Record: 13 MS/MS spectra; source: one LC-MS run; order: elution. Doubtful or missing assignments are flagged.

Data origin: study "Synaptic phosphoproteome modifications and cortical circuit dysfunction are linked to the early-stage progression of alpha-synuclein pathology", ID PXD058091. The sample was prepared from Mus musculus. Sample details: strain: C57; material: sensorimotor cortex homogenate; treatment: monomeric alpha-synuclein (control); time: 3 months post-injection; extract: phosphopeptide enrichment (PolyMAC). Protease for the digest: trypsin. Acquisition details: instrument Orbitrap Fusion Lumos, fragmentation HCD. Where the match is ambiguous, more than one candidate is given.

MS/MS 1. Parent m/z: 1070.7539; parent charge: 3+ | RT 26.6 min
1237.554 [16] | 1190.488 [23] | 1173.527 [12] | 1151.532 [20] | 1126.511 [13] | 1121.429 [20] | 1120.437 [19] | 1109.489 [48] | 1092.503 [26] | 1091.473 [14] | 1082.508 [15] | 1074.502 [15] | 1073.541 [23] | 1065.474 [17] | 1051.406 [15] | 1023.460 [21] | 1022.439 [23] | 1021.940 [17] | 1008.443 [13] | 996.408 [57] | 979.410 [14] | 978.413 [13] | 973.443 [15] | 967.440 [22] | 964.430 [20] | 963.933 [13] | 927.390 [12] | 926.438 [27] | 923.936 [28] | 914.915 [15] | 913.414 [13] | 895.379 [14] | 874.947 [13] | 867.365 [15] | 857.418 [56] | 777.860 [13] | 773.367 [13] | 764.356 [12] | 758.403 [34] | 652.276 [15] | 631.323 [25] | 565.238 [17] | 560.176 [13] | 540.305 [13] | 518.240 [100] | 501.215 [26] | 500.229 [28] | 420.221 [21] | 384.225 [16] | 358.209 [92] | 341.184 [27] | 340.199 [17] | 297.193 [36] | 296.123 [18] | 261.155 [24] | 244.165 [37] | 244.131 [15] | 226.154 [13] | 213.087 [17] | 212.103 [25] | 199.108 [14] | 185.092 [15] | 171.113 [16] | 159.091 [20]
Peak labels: y2 +NK 261.155, y3 +P 358.209, y4 +C(cam) 518.240, y5 +I 631.323, y7 +PE 857.418, b2 +TP 199.108, b6 565.238, b7 +S 652.276, b9 +SQ 867.365, b10 +E 996.408, b11 +I 1109.489, b15^2+ 777.860, y2-NH3 244.131, y3-H2O 340.199, y3-NH3 341.184, y4-H2O 500.229, y4-NH3 501.215, y8-H3PO4 926.438, y10-H3PO4 1190.488, b3-H2O 296.123, b11-H2O 1091.473, a2 171.113, internal PD-CO 185.092, internal NP 212.103, internal PD 213.087
Proposed peptide: TPDGGHSSQEIKSETSS(ph)NPS(ph)S(ph)PEIC(cam)PNK (confidence 45%) / TPDGGHSSQEIKSETS(ph)SNPS(ph)S(ph)PEIC(cam)PNK (confidence 30%) / TPDGGHSSQEIKS(ph)ETSSNPS(ph)S(ph)PEIC(cam)PNK (confidence 5%) / TPDGGHSSQEIKSET(ph)SSNPS(ph)S(ph)PEIC(cam)PNK (confidence 5%)
Neutral mass: 3209.240 Da

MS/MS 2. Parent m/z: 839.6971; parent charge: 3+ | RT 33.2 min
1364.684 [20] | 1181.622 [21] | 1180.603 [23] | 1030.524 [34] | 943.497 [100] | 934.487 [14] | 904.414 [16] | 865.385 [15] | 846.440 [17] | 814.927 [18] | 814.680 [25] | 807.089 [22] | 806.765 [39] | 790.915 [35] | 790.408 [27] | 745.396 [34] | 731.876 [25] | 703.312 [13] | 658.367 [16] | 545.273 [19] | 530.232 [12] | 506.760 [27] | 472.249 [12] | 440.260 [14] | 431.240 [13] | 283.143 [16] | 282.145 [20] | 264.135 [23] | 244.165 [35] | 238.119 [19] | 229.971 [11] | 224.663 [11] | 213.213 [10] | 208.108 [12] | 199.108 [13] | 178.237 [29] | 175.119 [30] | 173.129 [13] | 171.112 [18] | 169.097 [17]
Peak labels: y1 +R 175.119, y4 +QGA 431.240, y5 +N 545.273, y6 +L 658.367, y7 +S 745.396, y8 +T 846.440, y9 +P 943.497, y9^2+ 472.249, y10 +S 1030.524, b8 703.312, y10-H2O^2+ 506.760, y12-H2O 1180.603, y14-H3PO4 1364.684, internal AP 169.097, internal PT-CO 171.112, internal PT 199.108
Proposed peptide: AAPTTSSSSS(ph)PPS(ph)PASPTSLNQGAR via the M+1 peak (confidence 20%) / AAPTTSSSSS(ph)PPSPAS(ph)PTSLNQGAR via the M+1 peak (confidence 10%) / AAPTTSSSS(ph)SPPS(ph)PASPTSLNQGAR via the M+1 peak (confidence 5%) / AAPTTS(ph)SSSSPPS(ph)PASPTSLNQGAR via the M+1 peak (confidence 5%)
Neutral mass: 2516.069 Da (M+1 peak)

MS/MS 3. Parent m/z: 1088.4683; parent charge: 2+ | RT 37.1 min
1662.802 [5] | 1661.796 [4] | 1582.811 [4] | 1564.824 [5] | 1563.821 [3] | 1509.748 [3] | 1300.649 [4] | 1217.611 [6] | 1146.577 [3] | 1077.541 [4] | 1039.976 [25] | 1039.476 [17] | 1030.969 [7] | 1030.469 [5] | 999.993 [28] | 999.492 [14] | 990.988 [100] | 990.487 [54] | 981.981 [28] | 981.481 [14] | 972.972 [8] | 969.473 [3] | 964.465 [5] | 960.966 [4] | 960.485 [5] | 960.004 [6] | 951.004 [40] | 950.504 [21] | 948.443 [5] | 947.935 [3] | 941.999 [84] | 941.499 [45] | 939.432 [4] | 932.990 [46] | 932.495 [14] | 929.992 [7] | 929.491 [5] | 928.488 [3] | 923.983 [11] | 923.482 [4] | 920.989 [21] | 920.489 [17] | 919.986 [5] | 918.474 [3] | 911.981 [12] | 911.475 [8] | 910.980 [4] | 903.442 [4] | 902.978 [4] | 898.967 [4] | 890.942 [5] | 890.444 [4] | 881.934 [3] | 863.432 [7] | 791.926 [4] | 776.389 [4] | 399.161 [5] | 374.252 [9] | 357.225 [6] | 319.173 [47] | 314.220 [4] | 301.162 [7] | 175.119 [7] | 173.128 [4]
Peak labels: y1 +R 175.119, y3 +GS 319.173, y8 776.389, y9 +S 863.432, y10 +T 964.465, y11 +L 1077.541, b3 +LSR 357.225, y3-H2O 301.162, y12-H3PO4 1146.577, y13-H3PO4 1217.611, a2 173.128, prec-H3PO4^2+ 1039.476, prec-H3PO4^2+ M+1 1039.976
Proposed peptide: LSRS(ph)RT(ph)AS(ph)LTSAASIDGSR (confidence 50%) / LS(ph)RS(ph)RTAS(ph)LTSAASIDGSR (confidence 20%) / LS(ph)RSRT(ph)AS(ph)LTSAASIDGSR (confidence 10%)
Neutral mass: 2174.922 Da

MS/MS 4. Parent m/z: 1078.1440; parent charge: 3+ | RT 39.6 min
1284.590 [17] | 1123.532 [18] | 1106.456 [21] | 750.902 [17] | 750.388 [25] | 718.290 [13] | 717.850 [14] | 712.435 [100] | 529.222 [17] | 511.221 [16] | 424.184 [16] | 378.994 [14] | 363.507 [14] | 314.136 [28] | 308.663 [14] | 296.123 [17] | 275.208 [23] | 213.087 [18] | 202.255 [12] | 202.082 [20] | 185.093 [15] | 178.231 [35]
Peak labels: y2 +KK 275.208, y6 712.435, b3 +GGS 202.082, b11 1106.456, internal TDP-H2O 296.123, internal TDP 314.136, internal PDTQS 529.222
Proposed peptide: GGSLGC(cam)QTETDPDTQSPPYMGATS(ph)PPKDKK via the M+2 peak (confidence 35%) / GGSLGC(cam)QTETDPDTQS(ph)PPYMGATSPPKDKK via the M+2 peak (confidence 10%)
Neutral mass: 3231.410 Da (M+2 peak)

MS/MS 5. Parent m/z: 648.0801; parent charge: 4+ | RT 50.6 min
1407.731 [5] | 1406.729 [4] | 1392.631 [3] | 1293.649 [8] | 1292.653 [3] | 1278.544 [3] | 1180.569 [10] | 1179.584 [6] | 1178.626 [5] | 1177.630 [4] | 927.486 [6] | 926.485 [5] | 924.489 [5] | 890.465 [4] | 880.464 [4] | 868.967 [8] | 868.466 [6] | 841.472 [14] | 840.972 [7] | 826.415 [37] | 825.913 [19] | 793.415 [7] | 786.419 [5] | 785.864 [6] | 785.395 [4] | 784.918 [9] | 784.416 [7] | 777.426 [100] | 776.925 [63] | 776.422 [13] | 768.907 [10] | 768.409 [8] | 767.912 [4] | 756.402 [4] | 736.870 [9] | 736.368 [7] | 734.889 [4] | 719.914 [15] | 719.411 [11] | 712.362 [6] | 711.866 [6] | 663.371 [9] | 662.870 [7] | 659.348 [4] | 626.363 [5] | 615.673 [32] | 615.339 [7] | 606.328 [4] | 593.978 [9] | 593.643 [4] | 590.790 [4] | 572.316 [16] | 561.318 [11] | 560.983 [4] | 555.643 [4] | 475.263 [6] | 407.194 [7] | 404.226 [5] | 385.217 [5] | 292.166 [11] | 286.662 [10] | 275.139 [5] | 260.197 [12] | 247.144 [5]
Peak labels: y4 404.226, y5 +A 475.263, y6 +P 572.316, y6^2+ 286.662, y7 +S 659.348, y8 +P 756.402, y10 +PA 924.489, b9-H3PO4 880.464, b12-H3PO4 1177.630, b15-H3PO4^2+ 734.889, b16-H3PO4^2+ 784.416, b18-H3PO4^2+ 868.466, b16-H3PO4^2+ M+1 784.918, b18-H3PO4^2+ M+1 868.967, b12-H3PO4 M+1 1178.626
Proposed peptide: ASRPLSAS(ph)QPSLPHGVPAPSPAASAR (confidence 35%) / ASRPLS(ph)ASQPSLPHGVPAPSPAASAR (confidence 25%) / AS(ph)RPLSASQPSLPHGVPAPSPAASAR (confidence 15%) / ASRPLSASQPS(ph)LPHGVPAPSPAASAR (confidence 10%)
Neutral mass: 2588.291 Da

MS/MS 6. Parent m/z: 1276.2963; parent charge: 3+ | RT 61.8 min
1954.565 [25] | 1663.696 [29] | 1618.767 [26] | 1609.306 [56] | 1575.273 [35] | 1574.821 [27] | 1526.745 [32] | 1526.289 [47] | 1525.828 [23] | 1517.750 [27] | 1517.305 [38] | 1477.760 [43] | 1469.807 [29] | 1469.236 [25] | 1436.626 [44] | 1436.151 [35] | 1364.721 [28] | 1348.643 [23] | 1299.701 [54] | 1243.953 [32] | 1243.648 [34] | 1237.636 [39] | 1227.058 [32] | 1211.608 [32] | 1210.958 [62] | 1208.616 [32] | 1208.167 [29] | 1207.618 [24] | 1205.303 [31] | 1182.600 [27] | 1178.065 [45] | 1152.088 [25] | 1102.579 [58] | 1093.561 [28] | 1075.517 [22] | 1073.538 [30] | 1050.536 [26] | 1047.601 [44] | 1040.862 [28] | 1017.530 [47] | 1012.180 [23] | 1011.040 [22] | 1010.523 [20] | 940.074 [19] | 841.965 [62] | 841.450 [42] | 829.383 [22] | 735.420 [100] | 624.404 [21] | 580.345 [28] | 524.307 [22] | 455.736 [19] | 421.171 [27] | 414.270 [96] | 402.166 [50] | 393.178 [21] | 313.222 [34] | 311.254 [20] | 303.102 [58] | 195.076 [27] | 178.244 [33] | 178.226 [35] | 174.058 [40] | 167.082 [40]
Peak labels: y5 624.404, y10 1047.601, y10^2+ 524.307, y14 1469.807, y14^2+ 735.420, y16^2+ +PN(deam) 841.450, b3 +IAK 313.222, b4 +T 414.270, b10 1050.536, y20-H3PO4^2+ 1010.523, y22-H3PO4^2+ 1102.579, y31-H3PO4^2+ 1609.306, b6-H2O 580.345
Proposed peptide: IAKTPSPPEEPS(ph)PLPSPT(ph)ASPN(deam)HTLAPASPAPVRPR via the M+1 peak (confidence 90%)
Mods: phosphorylation on S12, phosphorylation on T18 and deamidation on N22
Calculated mass: 3824.8540 Da
Neutral mass: 3825.867 Da (M+1 peak)
Residues the ladder does not order: I1-K3, P5-E10, P11-S20, P21-N22, H23-A26, P27-A31, P32-R36

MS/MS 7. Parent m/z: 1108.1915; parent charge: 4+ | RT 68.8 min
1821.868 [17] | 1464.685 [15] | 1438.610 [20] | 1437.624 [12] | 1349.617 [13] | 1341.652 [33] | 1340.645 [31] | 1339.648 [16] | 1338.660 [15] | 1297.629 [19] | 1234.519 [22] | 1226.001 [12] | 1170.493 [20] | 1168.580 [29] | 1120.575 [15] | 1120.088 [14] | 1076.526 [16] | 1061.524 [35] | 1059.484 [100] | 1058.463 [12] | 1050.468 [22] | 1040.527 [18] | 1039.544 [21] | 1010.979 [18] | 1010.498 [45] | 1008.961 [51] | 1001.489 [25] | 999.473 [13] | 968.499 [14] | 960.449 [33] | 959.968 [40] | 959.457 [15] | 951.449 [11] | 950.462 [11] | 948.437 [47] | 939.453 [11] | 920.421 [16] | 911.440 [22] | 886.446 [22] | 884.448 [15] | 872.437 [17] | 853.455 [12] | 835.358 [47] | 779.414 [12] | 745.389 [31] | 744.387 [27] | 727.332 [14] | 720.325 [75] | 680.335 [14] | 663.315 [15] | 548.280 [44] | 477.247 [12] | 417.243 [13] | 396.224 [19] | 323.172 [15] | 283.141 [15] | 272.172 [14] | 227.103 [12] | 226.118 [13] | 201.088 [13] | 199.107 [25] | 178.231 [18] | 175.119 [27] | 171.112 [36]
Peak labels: y1 +R 175.119, y4 +STN 477.247, y5 +A 548.280, y6 +D 663.315, y7 +G 720.325, y8 +N(deam) 835.358, y9 +L 948.437, y10 +L 1061.524, y13 +DC(cam)K 1464.685, b9 968.499, b10 +A 1039.544, b11 +E 1168.580, b12 +E 1297.629, y22-H3PO4^2+ 1234.519, internal PAN 283.141, internal LPAN 396.224
Proposed peptide: KLPANISEDAEEGEVS(ph)DEDS(ph)ADEMEDDC(cam)KLLN(deam)GDASTNR (confidence 90%)
Mods: phosphorylation on S16, phosphorylation on S20, carbamidomethylation on C28 and deamidation on N32
Calculated mass: 4428.7296 Da
Neutral mass: 4428.737 Da
Residues the ladder does not order: K1-D9, G13-D26, D27-K29, S36-N38

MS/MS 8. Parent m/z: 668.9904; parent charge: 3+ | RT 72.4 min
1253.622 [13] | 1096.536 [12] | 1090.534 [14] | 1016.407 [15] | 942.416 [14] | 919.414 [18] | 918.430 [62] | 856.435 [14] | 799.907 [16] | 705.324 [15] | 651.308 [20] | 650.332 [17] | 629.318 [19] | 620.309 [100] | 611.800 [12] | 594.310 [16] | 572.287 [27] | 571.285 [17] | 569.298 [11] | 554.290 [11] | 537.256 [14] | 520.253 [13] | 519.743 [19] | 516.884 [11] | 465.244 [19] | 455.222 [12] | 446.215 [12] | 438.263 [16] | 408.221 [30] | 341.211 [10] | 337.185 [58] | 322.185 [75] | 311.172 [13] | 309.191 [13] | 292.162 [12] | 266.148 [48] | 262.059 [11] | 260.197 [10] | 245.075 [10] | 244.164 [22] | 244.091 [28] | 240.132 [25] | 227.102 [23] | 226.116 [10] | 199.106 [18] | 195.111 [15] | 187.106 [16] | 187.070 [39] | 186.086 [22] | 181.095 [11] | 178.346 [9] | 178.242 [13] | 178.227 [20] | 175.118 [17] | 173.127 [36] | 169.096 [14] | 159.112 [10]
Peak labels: -
Proposed peptide: unassigned
Neutral mass: 2003.949 Da

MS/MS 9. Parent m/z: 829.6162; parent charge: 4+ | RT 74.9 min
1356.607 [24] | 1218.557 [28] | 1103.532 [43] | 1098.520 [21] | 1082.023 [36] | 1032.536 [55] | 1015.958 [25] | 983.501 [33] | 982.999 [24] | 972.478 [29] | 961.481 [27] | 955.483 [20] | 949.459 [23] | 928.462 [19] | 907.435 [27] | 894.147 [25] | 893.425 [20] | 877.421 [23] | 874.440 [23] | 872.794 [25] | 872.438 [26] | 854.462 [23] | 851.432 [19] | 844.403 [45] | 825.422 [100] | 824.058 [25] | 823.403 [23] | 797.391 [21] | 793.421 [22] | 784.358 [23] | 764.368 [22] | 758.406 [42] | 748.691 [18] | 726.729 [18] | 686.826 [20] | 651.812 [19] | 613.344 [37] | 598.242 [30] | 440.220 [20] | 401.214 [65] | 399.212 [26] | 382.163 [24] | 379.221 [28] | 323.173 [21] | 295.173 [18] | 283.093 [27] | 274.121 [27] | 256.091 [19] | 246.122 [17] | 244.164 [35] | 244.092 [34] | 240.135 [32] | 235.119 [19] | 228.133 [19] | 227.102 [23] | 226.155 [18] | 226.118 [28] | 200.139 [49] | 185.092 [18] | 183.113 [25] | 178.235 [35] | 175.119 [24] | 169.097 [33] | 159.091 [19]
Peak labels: y1 +R 175.119, y3 +HS 399.212, y5 +TI 613.344, y7 +PD 825.422, y9 +MF 1103.532, y10 +D 1218.557, y13-H2O^2+ 784.358, b3-H3PO4 256.091, b9-H3PO4 874.440, b10-H3PO4 961.481
Proposed peptide: AS(ph)DPHLGTLSPEDSELETHDMFPDTIHSR via the M+1 peak (confidence 50%) / ASDPHLGTLS(ph)PEDSELETHDMFPDTIHSR via the M+1 peak (confidence 20%) / ASDPHLGT(ph)LSPEDSELETHDMFPDTIHSR via the M+1 peak (confidence 10%) / ASDPHLGTLSPEDSELET(ph)HDMFPDTIHSR via the M+1 peak (confidence 5%)
Neutral mass: 3314.436 Da (M+1 peak)

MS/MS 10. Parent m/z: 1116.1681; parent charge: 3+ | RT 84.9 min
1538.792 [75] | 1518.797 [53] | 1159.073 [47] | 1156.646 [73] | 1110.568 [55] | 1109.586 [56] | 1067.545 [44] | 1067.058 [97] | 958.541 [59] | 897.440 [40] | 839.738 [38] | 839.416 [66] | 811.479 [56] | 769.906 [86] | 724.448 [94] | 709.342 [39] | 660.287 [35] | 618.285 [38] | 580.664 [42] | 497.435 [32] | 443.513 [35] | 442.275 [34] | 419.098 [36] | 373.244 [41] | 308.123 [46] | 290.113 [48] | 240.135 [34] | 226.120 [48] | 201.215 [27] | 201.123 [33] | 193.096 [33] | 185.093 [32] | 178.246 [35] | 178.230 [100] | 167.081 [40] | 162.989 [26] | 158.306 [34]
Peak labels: y4 442.275, y7 +PGK 724.448, y8 +S 811.479, y9 +F 958.541, y11 +PT 1156.646, b3 +GYS 308.123, y15-H3PO4 1538.792, y15-H3PO4^2+ 769.906, y22-H3PO4^2+ 1109.586, b3-H2O 290.113, a2 193.096
Proposed peptide: GYSYFTGSS(ph)PPLSPSTPSES(ph)PTFSPGKLGPR via the M+1 peak (confidence 35%) / GYSYFTGSS(ph)PPLSPSTPS(ph)ESPTFSPGKLGPR via the M+1 peak (confidence 10%) / GYSYFTGSSPPLS(ph)PSTPSES(ph)PTFSPGKLGPR via the M+1 peak (confidence 5%) / GYSYFT(ph)GSSPPLSPSTPSES(ph)PTFSPGKLGPR via the M+1 peak (confidence 5%)
Neutral mass: 3345.482 Da (M+1 peak)

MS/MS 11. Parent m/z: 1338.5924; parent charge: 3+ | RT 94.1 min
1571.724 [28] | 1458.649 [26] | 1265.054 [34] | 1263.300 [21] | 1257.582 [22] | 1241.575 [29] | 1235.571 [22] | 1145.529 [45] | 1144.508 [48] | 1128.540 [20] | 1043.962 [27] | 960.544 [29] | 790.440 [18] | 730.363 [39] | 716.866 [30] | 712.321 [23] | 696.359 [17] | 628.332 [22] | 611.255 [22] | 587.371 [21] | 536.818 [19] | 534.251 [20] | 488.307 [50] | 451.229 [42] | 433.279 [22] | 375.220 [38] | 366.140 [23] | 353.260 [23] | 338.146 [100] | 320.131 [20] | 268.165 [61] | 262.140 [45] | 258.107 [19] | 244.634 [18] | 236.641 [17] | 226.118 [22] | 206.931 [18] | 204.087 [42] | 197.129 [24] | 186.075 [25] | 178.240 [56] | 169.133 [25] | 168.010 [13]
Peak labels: y2 +DK 262.140, y3 +I 375.220, y4 +I 488.307, y5 +V 587.371, y8 +PFE 960.544, b3 +AEH 338.146, b4 +I 451.229, b4^2+ 226.118, b5 +C(cam) 611.255, b6 +T 712.321, y11-H3PO4^2+ 628.332, b3-H2O 320.131, b10-H3PO4 1144.508, b11-H3PO4 1241.575, internal PVA 268.165
Proposed peptide: AEHIC(cam)TYSLS(ph)PSELPVASVEKDS(ph)PES(ph)PFEVIIDK (confidence 35%) / AEHIC(cam)TYS(ph)LSPSELPVASVEKDS(ph)PES(ph)PFEVIIDK (confidence 15%) / AEHIC(cam)TYSLS(ph)PS(ph)ELPVASVEKDSPES(ph)PFEVIIDK (confidence 10%) / AEHIC(cam)TYSLS(ph)PSELPVAS(ph)VEKDSPES(ph)PFEVIIDK (confidence 10%)
Neutral mass: 4012.755 Da

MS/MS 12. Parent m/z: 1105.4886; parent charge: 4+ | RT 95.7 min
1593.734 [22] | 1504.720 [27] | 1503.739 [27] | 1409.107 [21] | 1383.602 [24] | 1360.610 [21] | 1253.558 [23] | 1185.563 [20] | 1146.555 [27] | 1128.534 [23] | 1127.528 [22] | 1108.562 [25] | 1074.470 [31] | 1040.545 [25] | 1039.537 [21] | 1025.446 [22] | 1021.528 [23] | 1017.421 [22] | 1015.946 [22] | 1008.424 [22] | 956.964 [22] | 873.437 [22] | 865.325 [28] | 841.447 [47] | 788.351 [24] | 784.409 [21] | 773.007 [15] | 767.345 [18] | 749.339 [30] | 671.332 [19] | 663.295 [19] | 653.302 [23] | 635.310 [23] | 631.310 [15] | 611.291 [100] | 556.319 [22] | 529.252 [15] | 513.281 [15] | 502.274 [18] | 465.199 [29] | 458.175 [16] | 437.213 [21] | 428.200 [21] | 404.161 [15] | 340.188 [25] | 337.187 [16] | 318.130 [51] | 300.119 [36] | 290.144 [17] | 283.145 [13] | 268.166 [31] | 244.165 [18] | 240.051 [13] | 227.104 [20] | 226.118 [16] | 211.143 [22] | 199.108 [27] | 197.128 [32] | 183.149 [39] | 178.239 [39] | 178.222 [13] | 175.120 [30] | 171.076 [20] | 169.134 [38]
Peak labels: y1 +R 175.120, y2 +D 290.144, y5 +PSH 611.291, y7 +SS(ph) 865.325, b3 +TSE 318.130, b4 +F 465.199, b6 +PT 663.295, b8 +PL 873.437, b14 1503.739, y7-H3PO4 767.345, y26-H3PO4^2+ 1409.107, b2-H2O 171.076, b3-H2O 300.119, b11-H2O 1146.555, internal GPL 268.166, internal PLE 340.188, internal C(cam)GSV 404.161, internal PVAC(cam) 428.200
Proposed peptide: TSEFPTPLFSGPLEPVAC(cam)GSVISEGS(ph)PLTEQEESS(ph)PSHDR via the M+1 peak (confidence 45%) / TSEFPTPLFSGPLEPVAC(cam)GSVIS(ph)EGSPLTEQEESS(ph)PSHDR via the M+1 peak (confidence 25%) / TSEFPTPLFSGPLEPVAC(cam)GS(ph)VISEGSPLTEQEESS(ph)PSHDR via the M+1 peak (confidence 5%) / TSEFPTPLFSGPLEPVAC(cam)GSVISEGS(ph)PLTEQEES(ph)SPSHDR via the M+1 peak (confidence 5%)
Neutral mass: 4417.925 Da (M+1 peak)

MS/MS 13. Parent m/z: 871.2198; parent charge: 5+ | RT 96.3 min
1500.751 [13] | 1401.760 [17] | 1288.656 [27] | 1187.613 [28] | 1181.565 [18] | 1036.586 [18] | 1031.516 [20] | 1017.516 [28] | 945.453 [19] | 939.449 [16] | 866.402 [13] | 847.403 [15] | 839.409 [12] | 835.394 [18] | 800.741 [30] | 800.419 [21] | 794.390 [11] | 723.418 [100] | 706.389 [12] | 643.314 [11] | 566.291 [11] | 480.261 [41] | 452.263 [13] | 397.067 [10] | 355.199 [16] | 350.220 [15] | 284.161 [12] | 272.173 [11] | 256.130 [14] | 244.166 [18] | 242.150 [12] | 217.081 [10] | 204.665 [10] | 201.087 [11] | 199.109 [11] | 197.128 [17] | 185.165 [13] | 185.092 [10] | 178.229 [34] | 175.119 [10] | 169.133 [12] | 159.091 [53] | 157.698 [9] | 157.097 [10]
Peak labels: y2 +PK 244.166, y6 723.418, y9 +AEI 1036.586, b2 +VP 197.128, b3 +S 284.161, b4 +A 355.199, y6-NH3 706.389, b9-H3PO4 835.394, b11-H3PO4 1031.516, a2 169.133, internal PSA 256.130, internal PPTR 452.263, internal PPWV 480.261, immonium W 159.091
Proposed peptide: VPSAPGQES(ph)PVPDTKSTPPTRNEPTT(ph)PSWLAEIPPWVPK via the M+1 peak (confidence 15%) / VPSAPGQES(ph)PVPDTKST(ph)PPTRNEPTTPSWLAEIPPWVPK via the M+1 peak (confidence 10%) / VPSAPGQES(ph)PVPDTKSTPPTRNEPTTPS(ph)WLAEIPPWVPK via the M+1 peak (confidence 5%)
Neutral mass: 4351.063 Da (M+1 peak)